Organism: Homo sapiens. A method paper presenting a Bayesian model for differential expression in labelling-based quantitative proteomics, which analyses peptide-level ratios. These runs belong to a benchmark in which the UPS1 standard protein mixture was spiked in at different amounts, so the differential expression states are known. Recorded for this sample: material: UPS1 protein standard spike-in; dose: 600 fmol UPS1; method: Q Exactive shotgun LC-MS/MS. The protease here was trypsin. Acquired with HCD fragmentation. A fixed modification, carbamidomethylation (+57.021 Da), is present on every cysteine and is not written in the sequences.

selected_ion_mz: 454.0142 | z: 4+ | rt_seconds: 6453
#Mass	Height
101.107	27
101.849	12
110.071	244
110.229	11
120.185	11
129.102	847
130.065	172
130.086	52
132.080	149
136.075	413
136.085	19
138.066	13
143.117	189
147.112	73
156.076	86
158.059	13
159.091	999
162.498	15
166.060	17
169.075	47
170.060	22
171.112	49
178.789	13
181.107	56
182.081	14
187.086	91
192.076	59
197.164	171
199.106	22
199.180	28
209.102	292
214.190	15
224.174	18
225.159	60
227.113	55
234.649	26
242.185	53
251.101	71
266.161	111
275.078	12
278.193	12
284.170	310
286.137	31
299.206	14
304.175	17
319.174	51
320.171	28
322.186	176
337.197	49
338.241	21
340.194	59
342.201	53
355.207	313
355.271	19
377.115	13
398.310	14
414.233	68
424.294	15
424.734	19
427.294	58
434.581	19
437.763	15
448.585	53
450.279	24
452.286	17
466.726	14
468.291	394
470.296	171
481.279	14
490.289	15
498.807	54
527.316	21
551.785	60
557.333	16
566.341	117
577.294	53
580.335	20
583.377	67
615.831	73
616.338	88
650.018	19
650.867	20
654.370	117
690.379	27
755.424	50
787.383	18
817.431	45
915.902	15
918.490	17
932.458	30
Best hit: KILDIKGIDYWLAHK
Confidence in the match: secure
Calculated mass: 1812.0298 Da
Share of listed intensity explained: 77%
Backbone bonds with an ion: 12 of 14
Source protein: Alpha-lactalbumin (LALBA, P00709)
Location: 113-127
Precursor neutral mass: 1812.028 Da
Assigned peaks: 147.112 (y1) | 284.170 (y2) | 355.207 (y3) | 468.291 (y4) | 234.649 (y4²⁺) | 654.370 (y5) | 817.431 (y6) | 932.458 (y7) | 551.785 (y9²⁺) | 615.831 (y10²⁺) | 448.585 (y11³⁺) | 242.185 (b2) | 355.271 (b3) | 470.296 (b4) | 583.377 (b5) | 498.807 (b9²⁺) | 580.335 (b10²⁺) | 129.102 (y1-H2O) | 130.086 (y1-NH3) | 266.161 (y2-H2O) | 337.197 (y3-H2O) | 450.279 (y4-H2O) | 319.174 (y5-NH3²⁺) | 224.174 (b2-H2O) | 225.159 (b2-NH3) | 338.241 (b3-NH3) | 452.286 (b4-H2O) | 490.289 (b9-NH3²⁺) | 101.107 (a1) | 214.190 (a2) | 143.117 (int(GI-CO)) | 171.112 (int(GI)) | 181.107 (int(AH-CO)) | 209.102 (int(AH)) | 286.137 (int(GID)) | 299.206 (int(IKG)) | 322.186 (int(LAH)) | 342.201 (int(ILD)) | 414.233 (int(DIKG)) | 110.071 (H immonium) | 136.075 (Y immonium) | 159.091 (W immonium) | 616.338 (y10²⁺ M+1)